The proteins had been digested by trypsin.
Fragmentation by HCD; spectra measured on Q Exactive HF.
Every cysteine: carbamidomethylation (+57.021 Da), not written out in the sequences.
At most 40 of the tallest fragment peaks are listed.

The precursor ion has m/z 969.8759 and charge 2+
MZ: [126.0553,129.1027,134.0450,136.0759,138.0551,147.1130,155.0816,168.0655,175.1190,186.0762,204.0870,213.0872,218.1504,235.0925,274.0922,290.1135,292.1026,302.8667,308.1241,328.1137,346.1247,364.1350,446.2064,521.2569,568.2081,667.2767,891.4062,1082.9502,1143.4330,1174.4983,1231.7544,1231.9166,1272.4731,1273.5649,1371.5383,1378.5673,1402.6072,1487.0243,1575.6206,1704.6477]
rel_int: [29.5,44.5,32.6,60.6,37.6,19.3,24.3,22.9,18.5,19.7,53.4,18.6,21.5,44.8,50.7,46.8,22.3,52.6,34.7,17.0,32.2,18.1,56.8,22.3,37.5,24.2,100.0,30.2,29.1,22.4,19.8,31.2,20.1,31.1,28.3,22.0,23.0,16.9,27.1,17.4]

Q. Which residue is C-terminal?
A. Residue: aspartate (D).

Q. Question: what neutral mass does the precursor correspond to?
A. First m/z − 1.00728, then × 2: 1937.737 Da.

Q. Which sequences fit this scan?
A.
1) GSYMEVEDNRS(ph)QVETD (confidence 98%)

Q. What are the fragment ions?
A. 134.0450 -> y1, 136.0759 -> imm. Y, 235.0925 -> y2, 290.1135 -> b3-18, 308.1241 -> b3, 346.1247 -> y3-18, 364.1350 -> y3, 568.2081 -> b5, 667.2767 -> b6, 1143.4330 -> y9, 1174.4983 -> y10-98, 1272.4731 -> y10, 1273.5649 -> y11-98, 1371.5383 -> y11, 1378.5673 -> b12-98, 1402.6072 -> y12-98, 1575.6206 -> b13, 1704.6477 -> b14

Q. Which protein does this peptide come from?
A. Aquaporin-4 (AQP4, P55087), residues 275 to 290.

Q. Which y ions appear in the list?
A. y1, y2, y3, y9, y10 and y11.

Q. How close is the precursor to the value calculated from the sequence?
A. The calculated m/z equals 969.8748; accordingly, the error equals +1.1 ppm.